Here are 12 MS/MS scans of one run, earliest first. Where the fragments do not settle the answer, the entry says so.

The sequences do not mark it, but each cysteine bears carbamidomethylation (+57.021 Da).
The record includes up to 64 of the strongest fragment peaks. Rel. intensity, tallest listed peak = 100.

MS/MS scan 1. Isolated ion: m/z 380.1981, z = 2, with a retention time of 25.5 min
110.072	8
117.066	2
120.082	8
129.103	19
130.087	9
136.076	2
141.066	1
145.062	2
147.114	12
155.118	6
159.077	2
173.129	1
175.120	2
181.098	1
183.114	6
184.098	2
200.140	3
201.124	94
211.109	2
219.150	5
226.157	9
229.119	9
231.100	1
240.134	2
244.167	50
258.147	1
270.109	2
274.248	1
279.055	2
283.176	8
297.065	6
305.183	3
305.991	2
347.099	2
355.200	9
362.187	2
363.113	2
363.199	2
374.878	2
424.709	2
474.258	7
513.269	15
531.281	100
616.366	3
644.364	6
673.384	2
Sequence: N[+0.9840]LGTEPK
Confidence: very strong
Chemical formula: C32H54N8O13 | Theoretical neutral mass: 758.3810 Da | Protein: DNA repair protein XRCC4 (XRCC4, Q13426) | Protein positions: 279-285
Marked peaks:
- y(1)-H2O, 129.103
- y(1)-NH3, 130.087
- int. GT-H2O, 141.066
- y(1), 147.114
- int. GT, 159.077
- a(2), 201.124
- b(2)-H2O, 211.109
- y(2)-H2O, 226.157
- b(2), 229.119
- int. TE, 231.100
- y(2), 244.167
- a(3), 258.147
- y(3)-H2O, 355.200
- y(4), 474.258
- y(5)-H2O, 513.269
- y(5), 531.281
- y(6), 644.364

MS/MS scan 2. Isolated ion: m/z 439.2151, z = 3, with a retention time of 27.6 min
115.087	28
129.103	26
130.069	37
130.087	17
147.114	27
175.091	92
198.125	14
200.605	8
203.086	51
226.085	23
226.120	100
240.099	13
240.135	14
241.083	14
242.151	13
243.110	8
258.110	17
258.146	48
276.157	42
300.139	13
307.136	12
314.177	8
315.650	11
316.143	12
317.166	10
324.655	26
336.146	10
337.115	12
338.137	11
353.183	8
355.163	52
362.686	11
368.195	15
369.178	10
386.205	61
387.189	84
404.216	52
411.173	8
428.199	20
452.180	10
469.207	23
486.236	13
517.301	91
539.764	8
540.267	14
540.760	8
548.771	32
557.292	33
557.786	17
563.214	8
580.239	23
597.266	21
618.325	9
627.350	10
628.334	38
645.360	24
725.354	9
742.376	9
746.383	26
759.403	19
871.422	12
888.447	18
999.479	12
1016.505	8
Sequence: MAPQENQLQEK
Confidence: very strong
Chemical formula: C54H90N16O20S | Theoretical neutral mass: 1314.6238 Da | Protein: DNA repair protein XRCC4 (XRCC4, Q13426) | Protein positions: 286-296
Marked peaks:
- y(1)-H2O, 129.103
- y(2)-NH3++, 130.069
- y(1)-NH3, 130.087
- y(1), 147.114
- a(2), 175.091
- int. PQ-CO, 198.125
- b(2), 203.086
- int. PQ, 226.120
- int. QE-H2O, 240.099
- int. QL, 242.151
- int. NQ, 243.110
- int. QE, 258.110
- y(2)-H2O, 258.146
- y(2), 276.157
- b(3), 300.139
- y(5)-H2O++, 314.177
- int. PQE, 355.163
- y(3)-H2O, 386.205
- y(3)-NH3, 387.189
- y(3), 404.216
- b(4)-NH3, 411.173
- b(4), 428.199
- int. PQEN, 469.207
- y(4), 517.301
- y(9)-NH3++, 548.771
- int. PQENQ, 597.266
- y(5)-H2O, 627.350
- y(5)-NH3, 628.334
- y(5), 645.360
- y(6)-NH3, 742.376
- y(6), 759.403
- y(7)-NH3, 871.422
- y(7), 888.447
- y(8)-NH3, 999.479
- y(8), 1016.505

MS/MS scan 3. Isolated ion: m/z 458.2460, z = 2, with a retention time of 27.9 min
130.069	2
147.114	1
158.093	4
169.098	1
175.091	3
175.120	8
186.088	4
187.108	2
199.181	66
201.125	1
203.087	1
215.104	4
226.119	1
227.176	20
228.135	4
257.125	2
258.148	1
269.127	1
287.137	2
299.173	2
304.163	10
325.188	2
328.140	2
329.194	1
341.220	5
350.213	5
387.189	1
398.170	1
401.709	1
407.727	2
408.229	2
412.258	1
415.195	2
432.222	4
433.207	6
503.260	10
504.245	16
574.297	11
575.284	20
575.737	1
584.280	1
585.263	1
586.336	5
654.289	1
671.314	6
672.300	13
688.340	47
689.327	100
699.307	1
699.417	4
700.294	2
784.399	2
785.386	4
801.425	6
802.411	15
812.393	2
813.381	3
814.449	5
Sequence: LLNAAQ[+0.9840]ER
Confidence: strong
Chemical formula: C38H66N12O14 | Theoretical neutral mass: 914.4821 Da | Protein: DNA repair protein XRCC4 (XRCC4, Q13426) | Protein positions: 198-205
Marked peaks:
- y(1)-NH3, 158.093
- y(1), 175.120
- int. NA, 186.088
- a(2), 199.181
- b(2), 227.176
- int. LN, 228.135
- int. NAA, 257.125
- y(2)-NH3, 287.137
- int. LNA, 299.173
- y(2), 304.163
- b(3), 341.220
- y(7)++, 401.709
- b(4), 412.258
- y(3)-H2O, 415.195
- y(3), 433.207
- y(4), 504.245
- y(5), 575.284
- y(6)-H2O, 671.314
- y(6)-NH3, 672.300
- y(6), 689.327
- y(7)-H2O, 784.399
- y(7)-NH3, 785.386
- y(7), 802.411

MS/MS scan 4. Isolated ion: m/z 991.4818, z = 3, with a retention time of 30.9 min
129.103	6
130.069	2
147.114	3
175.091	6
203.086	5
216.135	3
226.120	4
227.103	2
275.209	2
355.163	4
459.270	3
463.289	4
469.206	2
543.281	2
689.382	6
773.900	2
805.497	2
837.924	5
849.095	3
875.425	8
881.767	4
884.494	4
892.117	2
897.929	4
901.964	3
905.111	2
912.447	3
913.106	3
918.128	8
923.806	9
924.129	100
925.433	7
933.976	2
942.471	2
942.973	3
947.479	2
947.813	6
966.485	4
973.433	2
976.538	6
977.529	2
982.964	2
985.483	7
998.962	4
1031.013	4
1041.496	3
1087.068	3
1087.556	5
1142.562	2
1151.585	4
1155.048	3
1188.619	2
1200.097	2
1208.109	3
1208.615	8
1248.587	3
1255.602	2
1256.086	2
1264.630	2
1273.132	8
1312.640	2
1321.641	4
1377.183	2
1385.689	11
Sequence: MAPQENQLQ[+0.9840]EKENSRPDSSLPETSKK
Confidence: strong
Competing matches: MAPQENQ[+0.9840]LQEKENSRPDSSLPETSKK (very weak)
Chemical formula: C122H202N36O48S | Theoretical neutral mass: 2971.4193 Da | Protein: DNA repair protein XRCC4 (XRCC4, Q13426) | Protein positions: 286-311
Marked peaks (best match):
- y(1)-H2O, 129.103
- y(1), 147.114
- a(2), 175.091
- b(2), 203.086
- y(2), 275.209
- int. PQE, 355.163
- y(4), 463.289
- int. PQEN, 469.206
- int. PETSK, 543.281
- y(6), 689.382
- y(15)++, 837.924
- y(16)++, 901.964
- y(24)+++, 924.129
- y(17)++, 966.485
- y(9), 976.538
- parent-H2O+++, 985.483
- b(17)++, 998.962
- y(18)++, 1031.013
- y(19)++, 1087.556
- y(20)++, 1151.585
- y(11), 1188.619
- y(21)-NH3++, 1200.097
- y(21)++, 1208.615
- y(22)-NH3++, 1264.630
- y(22)++, 1273.132
- y(24)-NH3++, 1377.183
- y(24)++, 1385.689

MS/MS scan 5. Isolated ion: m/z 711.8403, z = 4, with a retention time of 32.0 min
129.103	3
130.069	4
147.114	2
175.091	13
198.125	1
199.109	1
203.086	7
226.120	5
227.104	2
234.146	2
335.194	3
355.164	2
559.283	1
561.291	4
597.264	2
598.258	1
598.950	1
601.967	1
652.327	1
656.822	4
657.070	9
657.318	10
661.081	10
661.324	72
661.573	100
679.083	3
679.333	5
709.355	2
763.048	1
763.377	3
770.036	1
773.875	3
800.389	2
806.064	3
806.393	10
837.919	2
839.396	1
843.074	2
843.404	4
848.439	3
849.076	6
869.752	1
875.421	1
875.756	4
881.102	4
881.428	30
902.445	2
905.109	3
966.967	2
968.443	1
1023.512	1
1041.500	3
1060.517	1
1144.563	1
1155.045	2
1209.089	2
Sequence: MAPQENQLQ[+0.9840]EKENSRPDSSLPETSK
Confidence: strong
Chemical formula: C116H190N34O47S | Theoretical neutral mass: 2843.3243 Da | Protein: DNA repair protein XRCC4 (XRCC4, Q13426) | Protein positions: 286-310
Marked peaks:
- y(1)-H2O, 129.103
- y(1), 147.114
- a(2), 175.091
- b(2), 203.086
- y(2), 234.146
- y(3), 335.194
- int. PQE, 355.164
- y(5), 561.291
- int. PQENQ, 597.264
- y(16)+++, 601.967
- y(12)++, 652.327
- y(23)++++, 661.324
- y(23)++++ isotope, 661.573
- y(24)++++, 679.083
- y(24)++++ isotope, 679.333
- y(13)++, 709.355
- y(20)+++, 763.377
- y(14)++, 773.875
- y(21)+++, 806.393
- y(15)++, 837.919
- y(8), 848.439
- y(22)+++, 849.076
- y(23)+++, 881.428
- y(16)++, 902.445
- y(24)+++, 905.109
- y(17)++, 966.967
- y(18)++, 1023.512
- y(10), 1060.517
- y(20)++, 1144.563
- y(21)++, 1209.089

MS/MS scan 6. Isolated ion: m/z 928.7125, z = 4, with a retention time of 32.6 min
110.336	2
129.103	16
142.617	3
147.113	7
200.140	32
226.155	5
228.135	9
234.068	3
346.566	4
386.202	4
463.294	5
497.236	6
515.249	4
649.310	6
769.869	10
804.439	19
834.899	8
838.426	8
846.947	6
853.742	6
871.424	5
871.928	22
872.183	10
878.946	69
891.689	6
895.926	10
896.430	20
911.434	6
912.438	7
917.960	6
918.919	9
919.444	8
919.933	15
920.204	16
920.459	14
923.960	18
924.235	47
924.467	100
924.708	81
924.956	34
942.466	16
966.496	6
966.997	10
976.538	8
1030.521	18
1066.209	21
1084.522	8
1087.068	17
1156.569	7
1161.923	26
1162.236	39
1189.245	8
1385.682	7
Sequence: NLGTEPKMAPQENQLQEKENSRPDSSLPETSKK at M+1
Confidence: moderate
Competing matches: NLGTEPKMAPQ[+0.9840]ENQLQEKENSRPDSSLPETSKK (very weak)
Protein: DNA repair protein XRCC4 (XRCC4, Q13426) | Protein positions: 279-311
Marked peaks (best match):
- y(1)-H2O, 129.103
- y(1), 147.113
- a(2), 200.140
- b(2), 228.135
- b(4), 386.202
- y(4), 463.294
- b(5)-H2O, 497.236
- b(5), 515.249
- b(14)++, 769.869
- b(8), 871.424
- b(24)+++, 912.438
- parent-H2O++++, 923.960
- b(9)-H2O, 924.467
- b(9), 942.466
- y(17)++, 966.496
- y(17)++ isotope, 966.997
- y(9), 976.538
- y(18)++, 1030.521
- y(28)+++, 1066.209
- y(19)++, 1087.068
- y(31)+++, 1161.923

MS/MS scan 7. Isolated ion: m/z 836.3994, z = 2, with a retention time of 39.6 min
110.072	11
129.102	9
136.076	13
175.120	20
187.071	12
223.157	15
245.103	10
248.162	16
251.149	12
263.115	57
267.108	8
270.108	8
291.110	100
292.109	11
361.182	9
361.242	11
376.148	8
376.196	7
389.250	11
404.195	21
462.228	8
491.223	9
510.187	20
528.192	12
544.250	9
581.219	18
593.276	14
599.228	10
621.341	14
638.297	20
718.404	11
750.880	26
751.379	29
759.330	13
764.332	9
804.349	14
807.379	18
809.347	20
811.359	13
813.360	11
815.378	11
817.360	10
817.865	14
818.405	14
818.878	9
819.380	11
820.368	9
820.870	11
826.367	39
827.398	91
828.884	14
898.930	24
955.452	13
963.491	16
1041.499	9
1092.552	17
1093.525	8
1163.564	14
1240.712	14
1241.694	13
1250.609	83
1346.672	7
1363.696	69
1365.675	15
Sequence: [+42.0106]-EHISAENMSLETLR
Confidence: strong
Chemical formula: C69H114N20O26S | Theoretical neutral mass: 1670.7934 Da | Protein: DNA repair protein XRCC4 (XRCC4, Q13426) | Protein positions: 312-325
Marked peaks:
- H immonium, 110.072
- y(1), 175.120
- int. HI-CO, 223.157
- int. HI, 251.149
- b(2)-H2O, 291.110
- y(3), 389.250
- b(3)-H2O, 404.195
- b(4)-H2O, 491.223
- y(6), 718.404
- y(13)++, 750.880
- y(13)++ isotope, 751.379
- parent-H2O++, 827.398
- y(8), 963.491
- y(9), 1092.552
- y(10), 1163.564
- y(11), 1250.609
- y(12)-NH3, 1346.672
- y(12), 1363.696

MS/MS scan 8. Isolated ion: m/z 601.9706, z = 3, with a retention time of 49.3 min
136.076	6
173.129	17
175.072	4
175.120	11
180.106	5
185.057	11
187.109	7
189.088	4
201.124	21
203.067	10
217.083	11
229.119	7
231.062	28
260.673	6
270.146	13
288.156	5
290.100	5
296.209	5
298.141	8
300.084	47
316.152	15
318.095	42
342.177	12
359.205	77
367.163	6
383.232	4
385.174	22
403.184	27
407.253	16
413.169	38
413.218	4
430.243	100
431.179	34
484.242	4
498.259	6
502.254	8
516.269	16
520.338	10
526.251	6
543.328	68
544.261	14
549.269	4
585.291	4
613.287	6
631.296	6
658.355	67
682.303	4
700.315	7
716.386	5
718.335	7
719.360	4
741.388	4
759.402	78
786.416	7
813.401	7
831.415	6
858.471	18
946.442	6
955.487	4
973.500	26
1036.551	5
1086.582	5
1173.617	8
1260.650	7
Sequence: DDSIISSLDVTDIAPSR
Confidence: very strong
Chemical formula: C75H126N20O31 | Theoretical neutral mass: 1802.8898 Da | Protein: DNA repair protein XRCC4 (XRCC4, Q13426) | Protein positions: 254-270
Marked peaks:
- int. SI-CO, 173.129
- int. SS, 175.072
- y(1), 175.120
- y(3)++, 180.106
- int. TD-CO, 189.088
- int. SI, 201.124
- a(2), 203.067
- int. TD, 217.083
- int. LD, 229.119
- b(2), 231.062
- int. ISS-H2O, 270.146
- int. ISS, 288.156
- a(3), 290.100
- int. DSI-H2O, 298.141
- b(3)-H2O, 300.084
- int. DSI, 316.152
- b(3), 318.095
- y(3)-NH3, 342.177
- y(3), 359.205
- a(4), 403.184
- b(4)-H2O, 413.169
- y(4)-NH3, 413.218
- y(4), 430.243
- b(4), 431.179
- a(5), 516.269
- b(5)-H2O, 526.251
- y(5), 543.328
- b(5), 544.261
- b(6)-H2O, 613.287
- b(6), 631.296
- y(6), 658.355
- b(7)-H2O, 700.315
- b(7), 718.335
- y(7)-H2O, 741.388
- y(7), 759.402
- b(8)-H2O, 813.401
- b(8), 831.415
- y(8), 858.471
- b(9), 946.442
- y(9)-H2O, 955.487
- y(9), 973.500
- y(10), 1086.582
- y(11), 1173.617
- y(12), 1260.650

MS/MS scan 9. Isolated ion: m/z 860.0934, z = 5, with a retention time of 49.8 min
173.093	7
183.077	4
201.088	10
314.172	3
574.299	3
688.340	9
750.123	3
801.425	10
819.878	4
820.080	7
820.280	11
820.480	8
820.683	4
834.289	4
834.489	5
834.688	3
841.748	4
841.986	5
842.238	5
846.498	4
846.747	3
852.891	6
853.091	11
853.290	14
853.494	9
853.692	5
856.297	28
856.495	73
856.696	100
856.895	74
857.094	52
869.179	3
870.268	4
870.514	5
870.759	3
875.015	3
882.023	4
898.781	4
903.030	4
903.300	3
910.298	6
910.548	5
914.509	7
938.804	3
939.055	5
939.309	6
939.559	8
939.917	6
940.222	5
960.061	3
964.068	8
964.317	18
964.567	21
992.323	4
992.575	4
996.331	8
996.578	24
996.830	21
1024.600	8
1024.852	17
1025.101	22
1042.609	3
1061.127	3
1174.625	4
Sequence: EALETDLYKRFILVLNEKKTKIRSLHNKLLNAAQER at M+1
Confidence: strong
Chemical formula: C192H324N56O55 | Theoretical neutral mass: 4294.4278 Da | Protein: DNA repair protein XRCC4 (XRCC4, Q13426) | Protein positions: 170-205
Marked peaks:
- a(2), 173.093
- b(2)-H2O, 183.077
- b(2), 201.088
- b(3), 314.172
- y(5), 574.299
- y(6), 688.340
- y(19)+++, 750.123
- y(7), 801.425
- y(34)^5, 819.878
- y(34)^5 isotope, 820.080
- y(34)^5 2nd isotope, 820.280
- y(34)^5 3rd isotope, 820.480
- parent-H2O^5, 856.297
- parent-NH3^5, 856.495
- parent-NH3^5 isotope, 856.696
- parent-NH3^5 2nd isotope, 856.895
- parent-NH3^5 3rd isotope, 857.094
- y(15)++, 882.023
- b(15)++, 903.030
- y(8), 914.509
- y(24)+++, 939.559
- y(17)++, 996.578
- y(9)-H2O, 1024.600
- y(9), 1042.609

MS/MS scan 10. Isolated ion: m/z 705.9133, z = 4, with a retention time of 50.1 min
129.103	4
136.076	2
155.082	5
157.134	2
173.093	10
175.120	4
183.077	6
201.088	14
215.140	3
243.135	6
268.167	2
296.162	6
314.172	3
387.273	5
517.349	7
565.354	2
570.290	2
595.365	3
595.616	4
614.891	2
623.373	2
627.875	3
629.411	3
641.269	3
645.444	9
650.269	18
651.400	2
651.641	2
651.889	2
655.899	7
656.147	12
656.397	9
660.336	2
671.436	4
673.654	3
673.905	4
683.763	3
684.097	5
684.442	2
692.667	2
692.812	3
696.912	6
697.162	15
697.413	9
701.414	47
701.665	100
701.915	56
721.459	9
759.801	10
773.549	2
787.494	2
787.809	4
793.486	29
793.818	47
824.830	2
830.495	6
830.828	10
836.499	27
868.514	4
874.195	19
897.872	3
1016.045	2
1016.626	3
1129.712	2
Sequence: EALETDLYKRFILVLNEKKTKIR
Confidence: very strong
Chemical formula: C129H218N34O36 | Theoretical neutral mass: 2819.6273 Da | Protein: DNA repair protein XRCC4 (XRCC4, Q13426) | Protein positions: 170-192
Marked peaks:
- Y immonium, 136.076
- a(2), 173.093
- y(1), 175.120
- b(2)-H2O, 183.077
- b(2), 201.088
- int. LE-CO, 215.140
- int. LE, 243.135
- b(3)-H2O, 296.162
- b(3), 314.172
- y(6)++, 387.273
- y(4), 517.349
- y(9)++, 565.354
- y(10)++, 614.891
- y(15)+++, 629.411
- y(5), 645.444
- y(21)++++, 655.899
- y(21)++++ isotope, 656.147
- y(21)++++ 2nd isotope, 656.397
- y(11)++, 671.436
- y(22)++++, 673.654
- y(22)++++ isotope, 673.905
- y(16)+++, 683.763
- y(16)+++ isotope, 684.097
- parent-H2O++++, 701.414
- parent-NH3++++, 701.665
- parent-NH3++++ isotope, 701.915
- y(17)+++, 721.459
- y(18)+++, 759.801
- y(19)+++, 793.486
- y(19)+++ isotope, 793.818
- y(20)+++, 836.499
- y(21)+++, 874.195
- y(22)+++, 897.872
- b(17)-NH3++, 1016.045
- y(8), 1016.626
- y(9), 1129.712

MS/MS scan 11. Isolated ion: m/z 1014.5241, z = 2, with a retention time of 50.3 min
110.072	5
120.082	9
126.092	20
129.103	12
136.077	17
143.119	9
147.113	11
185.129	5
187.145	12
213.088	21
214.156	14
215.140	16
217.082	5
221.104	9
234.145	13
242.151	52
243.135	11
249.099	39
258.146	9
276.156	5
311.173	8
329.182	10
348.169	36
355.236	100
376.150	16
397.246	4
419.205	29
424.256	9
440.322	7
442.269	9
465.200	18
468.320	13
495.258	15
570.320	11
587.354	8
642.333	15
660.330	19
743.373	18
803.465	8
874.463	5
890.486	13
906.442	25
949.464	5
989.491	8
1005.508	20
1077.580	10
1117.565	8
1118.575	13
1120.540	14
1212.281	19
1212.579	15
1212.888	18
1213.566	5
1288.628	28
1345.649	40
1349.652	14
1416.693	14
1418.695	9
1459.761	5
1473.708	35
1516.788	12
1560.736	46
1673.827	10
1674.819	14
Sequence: K[+42.0106]ALLSGAGPADVYTFNFSK
Confidence: moderate
Competing matches: [+42.0106]-KALLSGAGPADVYTFNFSK (very weak)
Protein: DNA repair protein XRCC4 (XRCC4, Q13426) | Protein positions: 72-90
Marked peaks (best match):
- F immonium, 120.082
- K(ac)-NH3 immonium, 126.092
- y(1)-H2O, 129.103
- Y immonium, 136.077
- a(1), 143.119
- y(1), 147.113
- int. AL, 185.129
- a(2), 214.156
- y(2), 234.145
- b(2), 242.151
- int. LSG, 258.146
- int. LSGA, 329.182
- b(3), 355.236
- a(4), 440.322
- b(4), 468.320
- y(4), 495.258
- y(5), 642.333
- y(6), 743.373
- y(7), 906.442
- y(8), 1005.508
- y(9), 1120.540
- y(11), 1288.628
- y(12), 1345.649
- y(13), 1416.693
- y(14), 1473.708
- b(15)-NH3, 1516.788
- y(15), 1560.736
- y(16), 1673.827
- y(16) isotope, 1674.819

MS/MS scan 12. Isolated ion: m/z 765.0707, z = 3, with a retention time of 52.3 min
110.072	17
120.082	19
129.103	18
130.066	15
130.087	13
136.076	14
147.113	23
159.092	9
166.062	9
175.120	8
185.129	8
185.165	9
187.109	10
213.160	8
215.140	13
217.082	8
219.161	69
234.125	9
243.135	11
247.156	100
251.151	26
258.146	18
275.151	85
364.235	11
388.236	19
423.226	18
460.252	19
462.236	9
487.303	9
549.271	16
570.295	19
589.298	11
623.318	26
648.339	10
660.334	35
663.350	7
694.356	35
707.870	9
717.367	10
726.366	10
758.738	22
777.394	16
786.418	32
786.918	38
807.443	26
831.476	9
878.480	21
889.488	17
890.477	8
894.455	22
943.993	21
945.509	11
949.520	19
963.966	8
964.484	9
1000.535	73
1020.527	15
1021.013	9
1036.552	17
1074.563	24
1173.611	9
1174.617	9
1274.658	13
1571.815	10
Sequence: [+43.0058]-IHLVSEPSITHFLQVSWEK
Confidence: very strong
Chemical formula: C106H161N27O30 | Theoretical neutral mass: 2292.1903 Da | Protein: DNA repair protein XRCC4 (XRCC4, Q13426) | Protein positions: 8-26
Marked peaks:
- H immonium, 110.072
- F immonium, 120.082
- a(1), 129.103
- y(1)-NH3, 130.087
- y(1), 147.113
- W immonium, 159.092
- y(2)-H2O, 258.146
- y(3), 462.236
- y(4), 549.271
- y(5), 648.339
- y(13)++, 786.418
- y(13)++ isotope, 786.918
- y(7), 889.488
- y(15)++, 894.455
- y(16)++, 943.993
- y(17)++, 1000.535
- y(8), 1036.552
- y(9), 1173.611
- y(9) isotope, 1174.617
- y(10), 1274.658

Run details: Sampled organism(s): Homo sapiens. The digesting enzyme was trypsin. Fragmentation: HCD.